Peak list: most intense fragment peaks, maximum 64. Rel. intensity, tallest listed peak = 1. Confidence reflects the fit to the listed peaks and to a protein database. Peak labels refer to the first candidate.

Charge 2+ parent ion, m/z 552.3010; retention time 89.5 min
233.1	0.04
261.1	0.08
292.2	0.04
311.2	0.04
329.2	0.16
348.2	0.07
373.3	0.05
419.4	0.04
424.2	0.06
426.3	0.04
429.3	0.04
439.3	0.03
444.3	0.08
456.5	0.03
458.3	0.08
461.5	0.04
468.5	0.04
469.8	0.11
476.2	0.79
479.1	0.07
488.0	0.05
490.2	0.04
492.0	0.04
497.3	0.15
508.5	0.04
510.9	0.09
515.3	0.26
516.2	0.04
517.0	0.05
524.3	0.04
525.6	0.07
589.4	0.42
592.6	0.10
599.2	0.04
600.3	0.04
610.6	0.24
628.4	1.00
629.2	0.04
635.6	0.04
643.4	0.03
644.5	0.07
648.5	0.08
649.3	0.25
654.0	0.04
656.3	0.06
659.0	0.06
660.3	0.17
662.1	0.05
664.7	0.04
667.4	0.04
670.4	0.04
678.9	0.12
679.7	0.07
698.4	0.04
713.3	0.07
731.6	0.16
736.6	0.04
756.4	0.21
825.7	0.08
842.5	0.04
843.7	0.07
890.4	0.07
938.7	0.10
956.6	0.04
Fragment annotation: 628.4 b7, 476.2 y5, 589.4 y6, 515.3 b6, 756.4 b9, 660.3 y7, 731.6 y8, 497.3 b6-H2O, 444.3 b5, 458.3 y5-H2O, 261.1 y2, 713.3 y8-H2O, 348.2 y3, 373.3 b4, 956.6 b11, 667.4 b8-H2O, 516.2 b6 13C, 426.3 b5-H2O
What it could be: {"TTAVAAIGASIE": "very strong"}
Chemical formula: C47H82N12O18 | Calculated monoisotopic mass: 1102.5870 Da | Error: +0.4 ppm | Cleavages seen: 7 of 11 | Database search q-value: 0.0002 | Protein: Pyruvate kinase (pyk1, Q10208) | Precursor neutral mass: 1102.587 Da

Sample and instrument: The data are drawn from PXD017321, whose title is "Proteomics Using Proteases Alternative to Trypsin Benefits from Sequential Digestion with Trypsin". The specimen is from Schizosaccharomyces pombe OY26. The sample: strain: oy26; material: whole cell lysate; extract: in-gel digest with GluC. Digestion was done with Glu-C. Setup: LTQ Orbitrap Elite, CID. The fragment scans are low resolution (about ±0.5 m/z).